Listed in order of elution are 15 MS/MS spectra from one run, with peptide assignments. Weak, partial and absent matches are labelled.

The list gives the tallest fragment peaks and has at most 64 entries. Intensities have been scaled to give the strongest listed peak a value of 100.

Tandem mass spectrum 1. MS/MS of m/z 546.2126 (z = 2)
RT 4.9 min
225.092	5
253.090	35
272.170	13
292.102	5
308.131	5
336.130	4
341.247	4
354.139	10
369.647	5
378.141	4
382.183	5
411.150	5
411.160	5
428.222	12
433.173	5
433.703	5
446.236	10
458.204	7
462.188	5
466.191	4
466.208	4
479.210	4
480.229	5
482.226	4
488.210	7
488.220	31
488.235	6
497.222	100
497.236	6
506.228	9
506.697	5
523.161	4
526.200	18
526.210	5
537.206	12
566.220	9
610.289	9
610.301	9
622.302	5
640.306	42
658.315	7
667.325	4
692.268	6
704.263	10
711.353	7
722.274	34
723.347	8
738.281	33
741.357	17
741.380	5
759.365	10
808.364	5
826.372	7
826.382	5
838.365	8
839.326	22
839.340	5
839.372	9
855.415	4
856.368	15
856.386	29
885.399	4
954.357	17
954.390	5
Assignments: {"y2": 272.170, "y4": 526.200, "y6": 738.281, "y6 2+": 369.647, "y7": 839.326, "y8": 954.357, "b2": 253.090, "b3": 354.139, "b5": 566.220, "y4-H3PO4": 428.222, "y6-H3PO4": 640.306, "y7-H3PO4": 741.357, "y7-H2O 2+": 411.160, "y8-H3PO4": 856.386, "b3-H2O": 336.130, "b7-H3PO4": 722.274, "p-H3PO4 2+": 497.222, "p-H2O 2+": 537.206}
Shortlist: {"HDTPDSS(ph)PR": "90%", "HDTPDS(ph)SPR": "10%"}
The site of the modification is ambiguous.

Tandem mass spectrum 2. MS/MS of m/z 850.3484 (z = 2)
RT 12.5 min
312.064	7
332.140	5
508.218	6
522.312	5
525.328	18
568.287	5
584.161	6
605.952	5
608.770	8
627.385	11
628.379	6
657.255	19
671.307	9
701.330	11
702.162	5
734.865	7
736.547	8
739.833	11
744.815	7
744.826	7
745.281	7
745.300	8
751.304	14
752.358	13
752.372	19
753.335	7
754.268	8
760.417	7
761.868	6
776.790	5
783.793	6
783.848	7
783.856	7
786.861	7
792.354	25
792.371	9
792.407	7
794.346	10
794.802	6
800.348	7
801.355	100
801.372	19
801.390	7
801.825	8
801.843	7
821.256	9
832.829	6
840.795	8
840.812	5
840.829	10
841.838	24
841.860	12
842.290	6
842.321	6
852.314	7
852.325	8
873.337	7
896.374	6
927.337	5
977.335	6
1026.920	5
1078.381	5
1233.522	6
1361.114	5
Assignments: {"y4": 525.328, "y6": 873.337, "y10 2+": 657.255, "y13-H3PO4 2+": 744.815, "b9-H3PO4": 896.374, "p-H3PO4 2+": 801.355, "p-NH3 2+": 841.838}
Shortlist: {"LSGEHSESS(ph)T(ph)PRPR": "35%", "LSGEHS(ph)ESST(ph)PRPR": "20%", "LSGEHSES(ph)ST(ph)PRPR": "15%", "LS(ph)GEHSESST(ph)PRPR": "10%"}
The site of the modification is ambiguous.

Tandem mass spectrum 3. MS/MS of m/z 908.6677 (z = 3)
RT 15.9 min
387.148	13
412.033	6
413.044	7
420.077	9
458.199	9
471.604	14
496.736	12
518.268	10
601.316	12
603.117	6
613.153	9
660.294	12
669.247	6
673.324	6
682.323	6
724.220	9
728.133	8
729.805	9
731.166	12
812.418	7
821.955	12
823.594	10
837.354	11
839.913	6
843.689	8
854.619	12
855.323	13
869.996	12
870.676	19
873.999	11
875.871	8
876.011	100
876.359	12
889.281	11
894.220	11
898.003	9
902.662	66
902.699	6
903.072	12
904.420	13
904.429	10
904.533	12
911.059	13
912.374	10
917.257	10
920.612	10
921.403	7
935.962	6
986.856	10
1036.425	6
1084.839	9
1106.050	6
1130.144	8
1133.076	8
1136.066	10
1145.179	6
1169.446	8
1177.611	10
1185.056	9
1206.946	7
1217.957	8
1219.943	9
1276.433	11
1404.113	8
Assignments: {"y20 2+": 1169.446, "b4": 387.148, "b8-H2O": 669.247, "p-H3PO4 3+": 876.011, "p-H2O 3+": 902.662}
Shortlist: {"EGEAAGGDHETES(ph)TS(ph)DKETDIDDR": "10%", "EGEAAGGDHETESTS(ph)DKET(ph)DIDDR": "10%", "EGEAAGGDHETES(ph)TSDKET(ph)DIDDR": "10%", "EGEAAGGDHET(ph)ESTS(ph)DKETDIDDR": "5%"}
The site of the modification is ambiguous.

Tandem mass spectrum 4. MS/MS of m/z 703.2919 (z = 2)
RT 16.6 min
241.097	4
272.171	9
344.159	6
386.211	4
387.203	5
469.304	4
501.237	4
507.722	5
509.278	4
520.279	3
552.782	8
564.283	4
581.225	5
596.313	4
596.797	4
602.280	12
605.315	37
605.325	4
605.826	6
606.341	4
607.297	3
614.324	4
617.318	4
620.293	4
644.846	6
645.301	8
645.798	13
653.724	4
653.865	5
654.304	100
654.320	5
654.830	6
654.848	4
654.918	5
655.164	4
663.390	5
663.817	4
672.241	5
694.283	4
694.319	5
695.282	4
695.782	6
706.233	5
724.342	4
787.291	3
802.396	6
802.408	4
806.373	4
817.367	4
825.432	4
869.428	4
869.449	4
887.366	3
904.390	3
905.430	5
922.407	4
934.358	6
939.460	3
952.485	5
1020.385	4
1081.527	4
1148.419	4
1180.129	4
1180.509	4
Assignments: {"y2": 272.171, "y8": 1020.385, "y9": 1148.419, "b3": 386.211, "b5": 602.280, "y6-NH3": 787.291, "y8-H3PO4": 922.407, "b8-H3PO4": 869.428, "p-H3PO4 2+": 654.304, "p-H2O 2+": 694.283}
Shortlist: {"KEQSEVS(ph)VS(ph)PR": "60%", "KEQS(ph)EVSVS(ph)PR": "35%"}
The site of the modification is ambiguous.

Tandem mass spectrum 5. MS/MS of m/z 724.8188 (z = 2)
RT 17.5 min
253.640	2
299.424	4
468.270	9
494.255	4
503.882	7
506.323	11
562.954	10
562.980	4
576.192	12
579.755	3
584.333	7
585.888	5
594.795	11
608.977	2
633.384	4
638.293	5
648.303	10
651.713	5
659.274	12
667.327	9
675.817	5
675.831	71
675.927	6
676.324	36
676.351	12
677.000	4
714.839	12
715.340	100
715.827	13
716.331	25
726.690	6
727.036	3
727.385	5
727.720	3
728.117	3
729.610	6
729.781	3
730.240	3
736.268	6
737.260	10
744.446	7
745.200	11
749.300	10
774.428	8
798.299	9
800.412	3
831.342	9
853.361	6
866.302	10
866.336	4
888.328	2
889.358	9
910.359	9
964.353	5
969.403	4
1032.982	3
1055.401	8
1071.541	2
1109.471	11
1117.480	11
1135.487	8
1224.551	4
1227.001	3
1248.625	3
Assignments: {"y6": 736.268, "y8": 964.353, "b5": 584.333, "b7": 800.412, "y10-H3PO4": 1109.471, "p-H3PO4 2+": 675.831, "p-H2O 2+": 715.827}
Shortlist: {"KLDQVESGS(ph)YDK": "75%", "KLDQVES(ph)GSYDK": "5%", "KLDQVESGSY(ph)DK": "5%"}
The site of the modification is ambiguous.

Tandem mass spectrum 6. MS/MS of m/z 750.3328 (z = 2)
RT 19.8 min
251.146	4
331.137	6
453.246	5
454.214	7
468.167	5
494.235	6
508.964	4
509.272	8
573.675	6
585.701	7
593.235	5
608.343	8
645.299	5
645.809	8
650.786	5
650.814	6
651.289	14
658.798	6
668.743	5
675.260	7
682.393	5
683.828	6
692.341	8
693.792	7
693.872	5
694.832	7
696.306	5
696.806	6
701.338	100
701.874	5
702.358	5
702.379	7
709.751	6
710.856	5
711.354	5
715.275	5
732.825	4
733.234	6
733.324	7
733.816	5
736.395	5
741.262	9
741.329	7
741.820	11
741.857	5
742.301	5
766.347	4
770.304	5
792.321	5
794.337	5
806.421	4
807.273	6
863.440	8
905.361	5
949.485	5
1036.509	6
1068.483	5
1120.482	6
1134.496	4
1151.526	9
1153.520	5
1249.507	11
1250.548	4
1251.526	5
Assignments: {"y5": 509.272, "y6": 608.343, "y7": 736.395, "y11": 1134.496, "y12": 1249.507, "y13 2+": 693.792, "b2": 251.146, "y10-H3PO4": 949.485, "y11-H3PO4": 1036.509, "y12-H3PO4": 1151.526, "b8-H3PO4": 794.337, "p-H3PO4 2+": 701.338, "p-H2O 2+": 741.329, "p-NH3 2+": 741.820}
Shortlist: {"LHDSSGS(ph)QVGTGFK": "40%", "LHDSS(ph)GSQVGTGFK": "35%", "LHDS(ph)SGSQVGTGFK": "20%"}
The site of the modification is ambiguous.

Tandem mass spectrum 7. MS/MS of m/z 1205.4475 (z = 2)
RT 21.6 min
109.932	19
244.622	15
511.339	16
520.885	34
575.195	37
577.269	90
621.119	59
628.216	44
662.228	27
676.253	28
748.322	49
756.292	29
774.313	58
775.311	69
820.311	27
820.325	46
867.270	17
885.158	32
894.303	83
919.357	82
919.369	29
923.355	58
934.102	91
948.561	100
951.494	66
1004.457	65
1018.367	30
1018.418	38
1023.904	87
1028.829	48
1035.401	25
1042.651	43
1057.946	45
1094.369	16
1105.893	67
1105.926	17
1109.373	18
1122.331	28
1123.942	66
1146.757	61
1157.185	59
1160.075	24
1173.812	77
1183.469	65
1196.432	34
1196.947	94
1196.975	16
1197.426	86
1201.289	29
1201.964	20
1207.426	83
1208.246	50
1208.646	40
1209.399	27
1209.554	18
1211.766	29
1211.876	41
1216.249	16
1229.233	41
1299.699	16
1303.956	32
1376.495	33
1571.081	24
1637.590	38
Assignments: {"y6": 577.269, "y7": 820.311, "y8": 919.369, "b7": 774.313, "b9": 1018.367, "b12": 1376.495, "b7-H2O": 756.292, "p-H2O 2+": 1196.432, "p-NH3 2+": 1196.947}
Shortlist: {"SIDDEDVDENEDDVY(ph)GNSSGR": "90%"}

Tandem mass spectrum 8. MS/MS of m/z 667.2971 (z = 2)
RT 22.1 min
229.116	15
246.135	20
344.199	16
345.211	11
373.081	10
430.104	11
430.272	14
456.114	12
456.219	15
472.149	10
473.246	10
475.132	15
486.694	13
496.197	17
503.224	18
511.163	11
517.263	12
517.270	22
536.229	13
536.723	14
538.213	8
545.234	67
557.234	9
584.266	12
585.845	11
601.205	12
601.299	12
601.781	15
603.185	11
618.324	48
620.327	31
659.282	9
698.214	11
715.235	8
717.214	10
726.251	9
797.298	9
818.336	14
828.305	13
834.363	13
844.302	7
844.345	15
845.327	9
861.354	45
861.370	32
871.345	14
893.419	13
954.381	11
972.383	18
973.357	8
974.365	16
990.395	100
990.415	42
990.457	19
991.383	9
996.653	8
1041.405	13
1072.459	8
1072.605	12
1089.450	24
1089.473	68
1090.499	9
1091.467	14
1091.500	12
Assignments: {"y4": 517.270, "y5": 618.324, "y6": 861.354, "y7": 990.395, "y8": 1089.450, "y8 2+": 545.234, "y9 2+": 601.781, "b3": 344.199, "b4": 473.246, "y5-NH3": 601.299, "y7-H2O": 972.383, "y7-NH3": 973.357, "y7-H2O 2+": 486.694, "y8-H2O 2+": 536.229, "y8-NH3 2+": 536.723, "b8-H2O": 1041.405, "internal VEY(ph)": 472.149}
Shortlist: {"MLVEY(ph)TQNQK": "99%"}

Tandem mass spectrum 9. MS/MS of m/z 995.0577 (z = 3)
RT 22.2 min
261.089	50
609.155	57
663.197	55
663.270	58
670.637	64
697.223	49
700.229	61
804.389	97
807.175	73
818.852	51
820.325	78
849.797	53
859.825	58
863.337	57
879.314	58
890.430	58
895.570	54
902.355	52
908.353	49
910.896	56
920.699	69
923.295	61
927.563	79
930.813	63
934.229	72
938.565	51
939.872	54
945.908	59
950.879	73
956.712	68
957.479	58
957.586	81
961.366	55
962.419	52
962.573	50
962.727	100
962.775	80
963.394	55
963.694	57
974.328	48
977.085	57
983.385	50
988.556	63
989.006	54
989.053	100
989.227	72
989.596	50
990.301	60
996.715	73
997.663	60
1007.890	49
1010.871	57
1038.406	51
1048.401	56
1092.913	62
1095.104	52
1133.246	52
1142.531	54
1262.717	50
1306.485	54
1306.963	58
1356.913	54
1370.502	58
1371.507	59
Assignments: {"y26 3+": 908.353, "b2": 261.089, "b24 2+": 1306.485, "b26 2+": 1370.502, "y20-H2O 2+": 1038.406, "b19-H2O 2+": 1007.890, "p-H2O 3+": 989.053}
Shortlist: {"MEIDESNAGSSKEEAGETS(ph)PADES(ph)GAPK": "25%", "MEIDESNAGSSKEEAGET(ph)S(ph)PADESGAPK": "5%", "MEIDESNAGSSKEEAGET(ph)SPADES(ph)GAPK": "5%"}
The site of the modification is ambiguous.

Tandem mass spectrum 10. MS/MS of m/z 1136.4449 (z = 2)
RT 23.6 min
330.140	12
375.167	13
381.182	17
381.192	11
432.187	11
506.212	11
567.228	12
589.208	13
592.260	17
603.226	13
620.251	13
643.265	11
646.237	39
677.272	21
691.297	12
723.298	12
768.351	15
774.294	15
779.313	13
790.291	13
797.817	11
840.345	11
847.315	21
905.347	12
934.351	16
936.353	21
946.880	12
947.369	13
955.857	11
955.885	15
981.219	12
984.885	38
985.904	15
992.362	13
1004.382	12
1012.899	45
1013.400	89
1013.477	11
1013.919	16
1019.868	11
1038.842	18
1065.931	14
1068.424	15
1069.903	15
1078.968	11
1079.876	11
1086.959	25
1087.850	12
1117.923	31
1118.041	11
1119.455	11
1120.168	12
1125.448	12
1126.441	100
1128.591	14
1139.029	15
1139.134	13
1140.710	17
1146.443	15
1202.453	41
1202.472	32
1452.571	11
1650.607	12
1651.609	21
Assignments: nothing assigned
Shortlist: no peptide assigned

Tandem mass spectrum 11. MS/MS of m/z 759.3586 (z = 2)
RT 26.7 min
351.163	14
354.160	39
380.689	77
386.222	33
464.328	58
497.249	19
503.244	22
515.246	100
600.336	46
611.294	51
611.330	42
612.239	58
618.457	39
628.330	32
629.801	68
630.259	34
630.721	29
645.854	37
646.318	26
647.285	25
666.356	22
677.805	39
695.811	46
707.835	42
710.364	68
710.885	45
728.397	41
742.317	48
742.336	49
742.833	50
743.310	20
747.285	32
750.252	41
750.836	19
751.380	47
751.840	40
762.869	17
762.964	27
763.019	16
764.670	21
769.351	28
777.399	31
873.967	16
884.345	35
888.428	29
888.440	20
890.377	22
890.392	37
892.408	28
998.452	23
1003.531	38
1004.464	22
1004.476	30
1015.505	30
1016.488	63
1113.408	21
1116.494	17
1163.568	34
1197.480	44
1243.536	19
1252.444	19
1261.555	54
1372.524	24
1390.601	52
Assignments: {"y6": 890.377, "y9": 1261.555, "b4": 515.246, "b5": 628.330, "y5-NH3": 742.317, "y9-H2O": 1243.536, "b8-NH3": 998.452, "a5": 600.336, "p-H3PO4 2+": 710.364}
Shortlist: {"KQEELMQQY(ph)LK": "90%"}

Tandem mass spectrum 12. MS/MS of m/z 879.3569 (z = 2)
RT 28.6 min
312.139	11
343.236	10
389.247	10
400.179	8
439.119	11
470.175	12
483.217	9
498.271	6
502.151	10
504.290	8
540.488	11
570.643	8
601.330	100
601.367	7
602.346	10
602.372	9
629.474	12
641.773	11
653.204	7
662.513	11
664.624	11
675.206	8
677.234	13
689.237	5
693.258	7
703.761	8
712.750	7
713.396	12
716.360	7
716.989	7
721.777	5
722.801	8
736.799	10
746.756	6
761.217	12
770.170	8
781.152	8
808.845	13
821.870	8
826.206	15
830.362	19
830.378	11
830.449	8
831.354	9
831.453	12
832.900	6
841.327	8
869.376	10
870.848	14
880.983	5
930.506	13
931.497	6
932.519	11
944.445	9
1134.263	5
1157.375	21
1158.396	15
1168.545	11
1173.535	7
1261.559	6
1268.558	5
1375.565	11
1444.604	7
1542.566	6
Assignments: {"y3": 389.247, "y5": 601.330, "y6": 716.360, "y8": 930.506, "y9": 1173.535, "y11": 1375.565, "y12": 1542.566, "b9": 1157.375, "y12-H3PO4": 1444.604, "y12-H3PO4 2+": 722.801, "b4-H3PO4": 400.179, "p-H3PO4 2+": 830.362, "p-NH3 2+": 870.848}
Shortlist: {"SKS(ph)DSY(ph)TLDPDTLR": "60%", "SKSDS(ph)Y(ph)TLDPDTLR": "20%", "SKSDSY(ph)T(ph)LDPDTLR": "5%"}
The site of the modification is ambiguous.

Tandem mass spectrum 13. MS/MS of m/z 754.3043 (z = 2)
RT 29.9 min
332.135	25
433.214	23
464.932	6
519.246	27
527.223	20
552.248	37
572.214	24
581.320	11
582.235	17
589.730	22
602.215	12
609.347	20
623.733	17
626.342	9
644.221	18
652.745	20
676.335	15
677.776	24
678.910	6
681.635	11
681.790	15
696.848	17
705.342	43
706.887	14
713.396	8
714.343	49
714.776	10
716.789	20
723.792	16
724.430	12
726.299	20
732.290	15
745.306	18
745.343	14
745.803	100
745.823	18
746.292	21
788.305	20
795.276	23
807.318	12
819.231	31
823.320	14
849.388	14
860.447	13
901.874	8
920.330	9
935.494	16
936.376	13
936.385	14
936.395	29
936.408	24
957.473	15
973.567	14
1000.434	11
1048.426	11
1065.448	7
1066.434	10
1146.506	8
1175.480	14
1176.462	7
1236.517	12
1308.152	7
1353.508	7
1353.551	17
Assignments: {"y7": 936.395, "y8": 1065.448, "y10": 1353.508, "b5": 572.214, "y8-NH3": 1048.426, "y9-H2O": 1175.480, "y9-NH3": 1176.462, "y11-H2O 2+": 716.789, "b7-H2O": 788.305, "p-H2O 2+": 745.306, "p-NH3 2+": 745.803}
Shortlist: {"GPC(cam)QESFY(ph)NLGR": "70%", "GPC(cam)QES(ph)FYNLGR": "15%"}
The site of the modification is ambiguous.

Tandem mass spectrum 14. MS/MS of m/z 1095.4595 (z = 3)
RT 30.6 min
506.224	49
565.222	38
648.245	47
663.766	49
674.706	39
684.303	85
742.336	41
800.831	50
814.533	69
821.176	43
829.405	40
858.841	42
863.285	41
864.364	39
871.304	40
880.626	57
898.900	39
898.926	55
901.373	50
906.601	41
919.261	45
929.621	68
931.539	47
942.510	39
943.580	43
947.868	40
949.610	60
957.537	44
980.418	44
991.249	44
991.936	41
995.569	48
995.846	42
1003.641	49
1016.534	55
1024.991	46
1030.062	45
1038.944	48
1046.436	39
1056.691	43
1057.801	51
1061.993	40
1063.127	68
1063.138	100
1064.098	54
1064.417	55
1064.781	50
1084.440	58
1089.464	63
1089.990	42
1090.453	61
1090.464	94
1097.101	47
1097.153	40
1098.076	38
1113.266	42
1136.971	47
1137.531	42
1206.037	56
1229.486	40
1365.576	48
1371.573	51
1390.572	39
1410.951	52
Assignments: {"y7": 829.405, "y13 2+": 800.831, "b18 2+": 980.418, "b25 2+": 1390.572, "p-H2O 3+": 1089.464}
Shortlist: {"EGETQGVAFEHESPADFQNSQS(ph)PVQDQDK": "45%", "NNGSQNSENENEPSARRSSGENVENNS(ph)QR": "10%", "EGETQGVAFEHES(ph)PADFQNSQSPVQDQDK": "5%", "EGETQGVAFEHESPADFQNS(ph)QSPVQDQDK": "5%"}

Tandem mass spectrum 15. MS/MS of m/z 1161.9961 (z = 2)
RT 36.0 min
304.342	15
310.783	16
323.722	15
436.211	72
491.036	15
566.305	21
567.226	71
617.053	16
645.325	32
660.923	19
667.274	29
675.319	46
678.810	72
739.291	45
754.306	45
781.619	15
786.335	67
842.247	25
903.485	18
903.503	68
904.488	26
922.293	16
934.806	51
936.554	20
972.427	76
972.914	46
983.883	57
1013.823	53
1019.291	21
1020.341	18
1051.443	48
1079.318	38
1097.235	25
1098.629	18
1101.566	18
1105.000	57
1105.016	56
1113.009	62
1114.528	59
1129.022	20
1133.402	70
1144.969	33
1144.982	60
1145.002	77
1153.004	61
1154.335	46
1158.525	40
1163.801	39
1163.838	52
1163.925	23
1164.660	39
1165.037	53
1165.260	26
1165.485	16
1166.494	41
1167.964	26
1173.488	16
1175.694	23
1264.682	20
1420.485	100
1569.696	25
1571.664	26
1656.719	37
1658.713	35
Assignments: {"y4": 436.211, "y9": 903.485, "y15": 1569.696, "y16": 1656.719, "y18 2+": 972.427, "b5": 667.274, "b6": 754.306, "b9": 1051.443, "b12": 1420.485, "p-H3PO4 2+": 1113.009, "p-H2O 2+": 1153.004}
Shortlist: {"YSEWTSPAEDSS(ph)PGISLSSSR": "50%", "YSEWTSPAEDS(ph)SPGISLSSSR": "40%"}
The site of the modification is ambiguous.

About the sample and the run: Derived from Homo sapiens. HEK293T cells expressing GFP-fused SRC kinase domain variants were compared with GFP-only control cells. Phosphopeptides were enriched and analysed by phosphoproteomics to study the effects of the variants. The sample: strain: HEK293T; material: cell lysate; extract: TiO2 phosphopeptide enrichment. Proteins were proteolysed with trypsin.